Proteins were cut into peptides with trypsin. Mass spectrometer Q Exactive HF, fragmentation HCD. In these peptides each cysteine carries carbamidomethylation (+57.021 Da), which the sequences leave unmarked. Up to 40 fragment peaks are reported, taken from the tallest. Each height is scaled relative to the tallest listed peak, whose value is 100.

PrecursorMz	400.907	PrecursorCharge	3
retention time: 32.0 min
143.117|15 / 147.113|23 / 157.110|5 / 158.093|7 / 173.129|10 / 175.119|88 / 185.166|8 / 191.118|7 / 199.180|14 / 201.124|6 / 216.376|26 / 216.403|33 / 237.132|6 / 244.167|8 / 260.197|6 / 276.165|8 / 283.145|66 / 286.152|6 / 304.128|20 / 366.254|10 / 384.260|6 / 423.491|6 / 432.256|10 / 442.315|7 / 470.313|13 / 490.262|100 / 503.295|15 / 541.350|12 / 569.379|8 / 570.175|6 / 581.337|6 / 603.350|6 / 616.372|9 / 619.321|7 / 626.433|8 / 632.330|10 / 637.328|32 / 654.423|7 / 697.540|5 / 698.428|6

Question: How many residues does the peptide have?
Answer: Number of residues: 11.

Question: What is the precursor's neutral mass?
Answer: (m/z − 1.00728) × 3 = 1199.699 Da.

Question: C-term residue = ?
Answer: R = arginine.

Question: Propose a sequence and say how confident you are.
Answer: RISLVEAGVTR, confident

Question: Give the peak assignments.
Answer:
175.12,y(1)
276.17,y(2)
432.26,y(4)
503.30,y(5)
632.33,y(6)
470.31,b(4)
569.38,b(5)
698.43,b(6)
157.11,y(1)-H2O
158.09,y(1)-NH3
442.32,a(4)

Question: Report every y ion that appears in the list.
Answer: y1, y2, y4, y5 and y6.